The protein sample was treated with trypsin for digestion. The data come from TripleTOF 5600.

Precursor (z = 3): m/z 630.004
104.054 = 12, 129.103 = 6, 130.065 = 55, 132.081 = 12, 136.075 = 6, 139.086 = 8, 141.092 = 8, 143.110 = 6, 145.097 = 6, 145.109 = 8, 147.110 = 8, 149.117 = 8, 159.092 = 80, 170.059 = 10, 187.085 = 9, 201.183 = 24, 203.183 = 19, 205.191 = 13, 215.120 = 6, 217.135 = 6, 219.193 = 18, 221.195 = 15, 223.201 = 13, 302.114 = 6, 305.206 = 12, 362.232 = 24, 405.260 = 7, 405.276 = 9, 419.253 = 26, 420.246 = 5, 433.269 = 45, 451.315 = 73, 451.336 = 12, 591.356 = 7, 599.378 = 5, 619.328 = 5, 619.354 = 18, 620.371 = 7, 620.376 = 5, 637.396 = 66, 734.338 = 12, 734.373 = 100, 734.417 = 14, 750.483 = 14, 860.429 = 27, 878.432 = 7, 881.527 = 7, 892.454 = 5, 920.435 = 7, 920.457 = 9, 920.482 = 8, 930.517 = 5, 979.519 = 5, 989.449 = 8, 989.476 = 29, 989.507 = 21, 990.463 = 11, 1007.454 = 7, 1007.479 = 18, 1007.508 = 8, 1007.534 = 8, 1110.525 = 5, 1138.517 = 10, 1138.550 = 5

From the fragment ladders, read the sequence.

The neutral mass is 1886.990 Da for the 3+ precursor at m/z 630.004.

The y-ion series, read from the C-terminus, with a start of 19.018 (water plus a proton):
y1 451.315: +432.297 = K(+304.21)
y2 637.396: +186.081 = W
y3 750.483: +113.087 = L/I
y4 881.527: +131.044 = M
Beyond the last y ion, up to the whole peptide (MH+): 1006.47 = a stretch that the mass alone does not identify

b fragments, read from the N-terminus, starting with one proton (1.007):
b1 362.232: +361.225 = G with the terminal +304.21
b2 433.269: +71.037 = A
b3 619.354: +186.085 = W
b4 734.373: +115.019 = D
b5 920.457: +186.084 = W
b6 1007.479: +87.022 = S
b7 1138.517: +131.038 = M
Final b -> MH+ less water: 731.47 = a stretch that the mass alone does not identify

[iTRAQ8plex]-GAWDWSMLWK[iTRAQ8plex], calculated mass 1886.996 Da, is the peptide that was matched. The mass differences alone cannot distinguish L from I.

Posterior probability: 0.99
Ions assigned: 734.37 = b4 | 159.09 = W immonium | 451.32 = y1 | 637.40 = y2 | 433.27 = b2 | 989.48 = b6-H2O | 362.23 = b1 | 1007.48 = b6 | 619.35 = b3 | 750.48 = y3 | 104.05 = M immonium | 1138.52 = b7 | 920.46 = b5 | 405.28 = a2 | 591.36 = a3 | 620.37 = y2-NH3 | 881.53 = y4 | 302.11 = internal WD | 892.45 = a5 | 1110.53 = a7